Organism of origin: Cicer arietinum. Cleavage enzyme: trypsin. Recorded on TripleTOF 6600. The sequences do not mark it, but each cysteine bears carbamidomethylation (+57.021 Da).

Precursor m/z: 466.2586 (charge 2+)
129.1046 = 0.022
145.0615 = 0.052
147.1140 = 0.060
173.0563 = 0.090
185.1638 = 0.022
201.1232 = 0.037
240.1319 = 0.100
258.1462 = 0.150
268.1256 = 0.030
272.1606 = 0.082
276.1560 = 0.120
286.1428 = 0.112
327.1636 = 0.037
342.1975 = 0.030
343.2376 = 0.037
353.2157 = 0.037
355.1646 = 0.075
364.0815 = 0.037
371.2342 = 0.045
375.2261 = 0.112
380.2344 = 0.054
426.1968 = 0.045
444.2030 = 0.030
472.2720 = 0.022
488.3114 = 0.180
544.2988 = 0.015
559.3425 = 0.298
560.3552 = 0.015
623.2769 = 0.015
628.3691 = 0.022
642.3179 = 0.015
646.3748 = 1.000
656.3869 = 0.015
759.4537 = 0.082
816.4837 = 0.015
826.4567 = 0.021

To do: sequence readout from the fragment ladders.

The precursor ion (m/z 466.2586, charge 2+) has a neutral mass of 930.503 Da.

Here is the y series, read from the C-terminus and starting from water plus a proton (19.018):
y1 147.1140: +128.0962 = K
y2 276.1560: +129.0420 = E
y3 375.2261: +99.0701 = V
y4 488.3114: +113.0853 = L/I
y5 559.3425: +71.0311 = A
y6 646.3748: +87.0323 = S
y7 759.4537: +113.0789 = L/I
y8 816.4837: +57.0300 = G
Gap from the last y ion to MH+: 115.03 = D

b ladder from the N-terminus, baseline proton = 1.007:
b2 173.0563: +172.0490 = a mass that would fit D + G
b3 286.1428: +113.0865 = L/I
b5 444.2030: +158.0602 = a mass that would fit A + S, or G + T

The match is the peptide DGLSALVEK. Its calculated mass is 930.502 Da. Telling L from I takes more than these masses.

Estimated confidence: very high
Fragment ions: a(2) = 145.0615, y(1) = 147.1140, b(2) = 173.0563, internal LS = 201.1232, a(3) = 258.1462, b(3)-H2O = 268.1256, internal LSA = 272.1606, y(2) = 276.1560, b(3) = 286.1428, b(4)-H2O = 355.1646, y(7)-H2O²⁺ = 371.2342, y(3) = 375.2261, y(7)²⁺ = 380.2344, b(5)-H2O = 426.1968, b(5) = 444.2030, y(4) = 488.3114, y(5) = 559.3425, y(6)-H2O = 628.3691, y(6) = 646.3748, y(7) = 759.4537, y(8) = 816.4837